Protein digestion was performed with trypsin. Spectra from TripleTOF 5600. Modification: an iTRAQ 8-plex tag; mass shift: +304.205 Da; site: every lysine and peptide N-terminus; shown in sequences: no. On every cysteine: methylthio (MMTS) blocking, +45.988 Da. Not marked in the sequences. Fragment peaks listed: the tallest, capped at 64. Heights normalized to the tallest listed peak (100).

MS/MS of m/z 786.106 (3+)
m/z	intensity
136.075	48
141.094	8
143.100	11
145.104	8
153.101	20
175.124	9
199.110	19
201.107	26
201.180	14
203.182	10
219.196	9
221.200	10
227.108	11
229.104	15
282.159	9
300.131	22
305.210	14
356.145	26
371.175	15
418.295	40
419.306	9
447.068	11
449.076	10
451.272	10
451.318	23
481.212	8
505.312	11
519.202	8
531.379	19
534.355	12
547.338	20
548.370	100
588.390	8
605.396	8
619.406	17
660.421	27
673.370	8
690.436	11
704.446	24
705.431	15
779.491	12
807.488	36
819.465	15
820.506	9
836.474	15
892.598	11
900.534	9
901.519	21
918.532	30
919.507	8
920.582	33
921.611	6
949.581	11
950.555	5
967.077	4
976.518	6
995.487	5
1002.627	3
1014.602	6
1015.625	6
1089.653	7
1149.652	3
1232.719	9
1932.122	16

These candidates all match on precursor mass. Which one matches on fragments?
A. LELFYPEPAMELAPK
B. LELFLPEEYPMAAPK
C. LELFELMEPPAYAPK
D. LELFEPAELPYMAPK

Option B.

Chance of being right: 0.99
Peak labels: y2 = 548.370, immonium Y = 136.075, b1 = 418.295, b4 = 807.488, b5 = 920.582, y6 = 918.532, b3 = 660.421, internal-PEE = 356.145, y1 = 451.318, b2 = 547.338, y3 = 619.406, internal-PMAA = 371.175, intact tag = 305.210, a4 = 779.491, y4 = 690.436